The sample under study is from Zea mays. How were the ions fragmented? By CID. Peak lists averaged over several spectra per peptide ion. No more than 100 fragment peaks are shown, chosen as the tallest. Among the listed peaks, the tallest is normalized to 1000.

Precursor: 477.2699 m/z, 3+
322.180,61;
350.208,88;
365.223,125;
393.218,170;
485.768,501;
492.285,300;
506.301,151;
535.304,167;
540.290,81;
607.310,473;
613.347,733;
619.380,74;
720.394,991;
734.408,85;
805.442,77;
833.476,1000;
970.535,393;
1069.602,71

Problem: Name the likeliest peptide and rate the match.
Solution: GFGVVHLLDAVFR (99%)

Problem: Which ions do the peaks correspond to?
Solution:
322.18 → y2
492.29 → y4
607.31 → y5
720.39 → y6
833.48 → y7
970.54 → y8
485.77 → y8(2+)
1069.60 → y9
535.30 → y9(2+)
613.35 → y11(2+)
350.21 → VHL internal
393.22 → GVVH internal